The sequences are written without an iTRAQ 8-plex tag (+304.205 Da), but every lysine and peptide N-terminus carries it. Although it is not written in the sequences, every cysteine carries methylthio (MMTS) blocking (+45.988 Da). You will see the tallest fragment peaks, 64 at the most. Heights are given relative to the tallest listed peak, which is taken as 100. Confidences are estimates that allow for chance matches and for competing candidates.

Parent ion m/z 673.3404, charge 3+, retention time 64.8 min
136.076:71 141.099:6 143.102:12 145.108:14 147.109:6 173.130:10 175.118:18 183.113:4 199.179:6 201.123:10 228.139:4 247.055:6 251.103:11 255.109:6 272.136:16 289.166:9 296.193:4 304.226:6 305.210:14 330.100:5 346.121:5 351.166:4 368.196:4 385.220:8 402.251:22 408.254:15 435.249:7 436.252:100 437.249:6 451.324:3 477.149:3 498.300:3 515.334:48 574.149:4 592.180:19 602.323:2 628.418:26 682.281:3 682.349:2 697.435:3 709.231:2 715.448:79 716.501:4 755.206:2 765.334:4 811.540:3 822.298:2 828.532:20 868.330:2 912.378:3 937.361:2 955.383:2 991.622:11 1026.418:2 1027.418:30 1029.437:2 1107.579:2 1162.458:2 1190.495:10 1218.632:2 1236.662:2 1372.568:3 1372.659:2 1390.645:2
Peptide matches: {"MPCTEDYLSLILNR": "99%"}
Modified residues: only the fixed ones; Elemental formula: C80[13C]7H144N21[15N]O26S3; Theoretical neutral mass: 2016.9989 Da; Explained intensity: 75%; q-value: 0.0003; Source protein: Albumin (ALB, P02769); Location: 469-482; Precursor neutral mass: 2016.999 Da
Peak assignments:
136.076 71 imm Y
141.099 6 ?
143.102 12 ?
145.108 14 ?
147.109 6 ?
173.130 10 internal-LS-28
175.118 18 y1
183.113 4 internal-LS-18
199.179 6 ?
201.123 10 internal-LS
228.139 4 ?
247.055 6 ?
251.103 11 ?
255.109 6 ?
272.136 16 y2-17
289.166 9 y2
296.193 4 ?
304.226 6 ?
305.210 14 ?
330.100 5 ?
346.121 5 ?
351.166 4 ?
368.196 4 ?
385.220 8 y3-17
402.251 22 y3
408.254 15 a1
435.249 7 ?
436.252 100 b1
437.249 6 ?
451.324 3 ?
477.149 3 internal-PCTE
498.300 3 y4-17
515.334 48 y4
574.149 4 ?
592.180 19 internal-PCTED
602.323 2 ?
628.418 26 y5
682.281 3 ?
682.349 2 ?
697.435 3 y6-18
709.231 2 ?
715.448 79 y6
716.501 4 ?
755.206 2 ?
765.334 4 b4-18
811.540 3 ?
822.298 2 ?
828.532 20 y7
868.330 2 ?
912.378 3 b5
937.361 2 ?
955.383 2 ?
991.622 11 ?
1026.418 2 ?
1027.418 30 b6
1029.437 2 ?
1107.579 2 ?
1162.458 2 ?
1190.495 10 b7
1218.632 2 y10-17
1236.662 2 ?
1372.568 3 b9-18
1372.659 2 ?
1390.645 2 ?

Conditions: Sample source (organism): Homo sapiens. Sample details: strain: Calu-3; material: cells. enzyme=trypsin. Analysis was carried out on TripleTOF 5600.